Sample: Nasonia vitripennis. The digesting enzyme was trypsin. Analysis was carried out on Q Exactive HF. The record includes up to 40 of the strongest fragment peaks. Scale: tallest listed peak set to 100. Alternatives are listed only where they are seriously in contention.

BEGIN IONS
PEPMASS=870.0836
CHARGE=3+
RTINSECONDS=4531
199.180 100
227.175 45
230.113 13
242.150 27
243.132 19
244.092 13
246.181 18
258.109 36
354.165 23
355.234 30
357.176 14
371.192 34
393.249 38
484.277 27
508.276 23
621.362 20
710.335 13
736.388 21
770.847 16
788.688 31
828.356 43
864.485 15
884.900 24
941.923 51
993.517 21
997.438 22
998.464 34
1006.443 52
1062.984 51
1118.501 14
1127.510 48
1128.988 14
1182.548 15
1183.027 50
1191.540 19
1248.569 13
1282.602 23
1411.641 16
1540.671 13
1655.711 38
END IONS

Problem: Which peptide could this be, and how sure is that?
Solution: ILQELENIDEEC(cam)EEKDIDFVK [almost certain]

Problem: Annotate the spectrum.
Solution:
mz,ion
199.180,a2
227.175,b2
230.113,internal QE-CO
242.150,internal LQ
243.132,internal EL
244.092,internal EN
246.181,y2
258.109,internal QE
355.234,b3
357.176,internal LEN
371.192,internal LQE
393.249,y3
484.277,b4
508.276,y4
621.362,y5
736.388,y6
770.847,y12²⁺
828.356,y13²⁺
864.485,y7
884.900,y14²⁺
941.923,y15²⁺
993.517,y8
997.438,y16-H2O²⁺
1006.443,y16²⁺
1062.984,y17²⁺
1118.501,y18-H2O²⁺
1127.510,y18²⁺
1183.027,y19-NH3²⁺
1191.540,y19²⁺
1282.602,y10
1411.641,y11
1540.671,y12
1655.711,y13

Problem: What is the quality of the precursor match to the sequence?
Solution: The calculated m/z is 870.0827, so the error is +1.1 ppm.

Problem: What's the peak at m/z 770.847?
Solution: The signal at m/z 770.847 is annotated y12²⁺: the last 12 residues (EECEEKDIDFVK), charge 2+.

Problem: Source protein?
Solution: Thioredoxin domain-containing protein (100118209, A0A7M7H2L4), residues 871 to 891.

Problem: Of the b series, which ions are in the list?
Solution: b2, b3 and b4.